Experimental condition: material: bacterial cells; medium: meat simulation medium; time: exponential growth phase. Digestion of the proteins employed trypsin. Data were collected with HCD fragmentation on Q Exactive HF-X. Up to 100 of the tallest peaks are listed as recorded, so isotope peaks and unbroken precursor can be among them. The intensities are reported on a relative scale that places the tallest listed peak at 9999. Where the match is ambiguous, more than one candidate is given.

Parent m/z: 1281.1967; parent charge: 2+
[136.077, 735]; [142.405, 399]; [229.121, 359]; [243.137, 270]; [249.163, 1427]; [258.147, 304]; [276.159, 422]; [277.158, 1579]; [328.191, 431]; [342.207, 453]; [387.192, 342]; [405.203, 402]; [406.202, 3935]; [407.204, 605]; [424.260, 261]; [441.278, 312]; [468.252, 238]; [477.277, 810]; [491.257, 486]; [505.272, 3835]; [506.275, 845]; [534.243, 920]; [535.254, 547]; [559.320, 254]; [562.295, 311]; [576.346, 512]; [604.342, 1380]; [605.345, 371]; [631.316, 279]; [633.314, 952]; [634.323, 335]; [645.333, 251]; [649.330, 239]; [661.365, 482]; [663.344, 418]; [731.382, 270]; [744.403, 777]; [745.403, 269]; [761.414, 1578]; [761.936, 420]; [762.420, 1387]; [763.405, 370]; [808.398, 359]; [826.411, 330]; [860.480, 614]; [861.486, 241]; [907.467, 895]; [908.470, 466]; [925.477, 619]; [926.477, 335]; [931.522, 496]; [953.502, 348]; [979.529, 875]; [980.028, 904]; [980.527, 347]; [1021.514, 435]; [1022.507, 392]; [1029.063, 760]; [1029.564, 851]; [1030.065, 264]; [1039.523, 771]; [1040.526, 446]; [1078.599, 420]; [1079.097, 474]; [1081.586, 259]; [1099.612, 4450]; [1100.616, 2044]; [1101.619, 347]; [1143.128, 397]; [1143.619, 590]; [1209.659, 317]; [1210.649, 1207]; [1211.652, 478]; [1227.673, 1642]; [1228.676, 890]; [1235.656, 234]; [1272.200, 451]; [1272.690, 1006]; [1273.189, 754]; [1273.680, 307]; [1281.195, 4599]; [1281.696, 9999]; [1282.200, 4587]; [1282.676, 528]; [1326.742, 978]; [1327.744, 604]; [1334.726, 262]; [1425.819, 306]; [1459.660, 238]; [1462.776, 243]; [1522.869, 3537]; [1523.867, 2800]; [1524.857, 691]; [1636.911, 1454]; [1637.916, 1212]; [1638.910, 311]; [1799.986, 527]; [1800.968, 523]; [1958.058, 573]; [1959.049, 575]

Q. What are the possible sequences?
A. YIEVVGTYNPVVQPAAVKVEEEK 99%

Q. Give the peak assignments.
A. 136.077 -> immonium Y, 229.121 -> internal EV, 243.137 -> internal IE, 249.163 -> a2, 258.147 -> y2-H2O, 276.159 -> y2, 277.158 -> b2, 328.191 -> internal EVV, 342.207 -> internal IEV, 387.192 -> y3-H2O, 405.203 -> y3, 406.202 -> b3, 407.204 -> b3+i, 424.260 -> internal PVVQ, 441.278 -> internal IEVV, 477.277 -> a4, 505.272 -> b4, 506.275 -> b4+i, 534.243 -> y4, 576.346 -> a5, 604.342 -> b5, 605.345 -> b5+i, 633.314 -> y5, 634.323 -> y5+i, 661.365 -> b6, 744.403 -> b7-H2O, 745.403 -> b7-H2O+i, 761.414 -> y6, 761.936 -> y14^2, 762.420 -> y6+i, 860.480 -> y7, 861.486 -> y7+i, 907.467 -> b8-H2O, 908.470 -> b8-H2O+i, 925.477 -> b8, 926.477 -> b8+i, 931.522 -> y8, 979.529 -> y18^2, 980.028 -> y18^2+i, 980.527 -> y18^2+2i, 1021.514 -> b9-H2O, 1029.063 -> y19^2, 1029.564 -> y19^2+i, 1030.065 -> y19^2+2i, 1039.523 -> b9, 1040.526 -> b9+i, 1078.599 -> y20^2, 1079.097 -> y20^2+i, 1099.612 -> y10, 1100.616 -> y10+i, 1101.619 -> y10+2i, 1143.128 -> y21^2, 1209.659 -> y11-H2O, 1210.649 -> y11-NH3, 1211.652 -> y11-NH3+i, 1227.673 -> y11, 1228.676 -> y11+i, 1235.656 -> b11, 1272.200 -> precursor-H2O^2, 1272.690 -> precursor-NH3^2, 1273.189 -> precursor-NH3^2+i, 1273.680 -> precursor-NH3^2+2i, 1281.195 -> precursor^2, 1281.696 -> precursor^2+i, 1282.200 -> precursor^2+2i, 1326.742 -> y12, 1327.744 -> y12+i, 1334.726 -> b12, 1425.819 -> y13, 1462.776 -> b13, 1522.869 -> y14, 1523.867 -> y14+i, 1524.857 -> y14+2i, 1636.911 -> y15, 1637.916 -> y15+i, 1638.910 -> y15+2i, 1799.986 -> y16, 1958.058 -> y18, 1959.049 -> y18+i

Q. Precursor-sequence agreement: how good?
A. The error is +14.2 ppm relative to the theoretical m/z of 1281.1785.

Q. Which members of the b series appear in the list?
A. b2, b3, b4, b5, b6, b8, b9, b11, b12 and b13.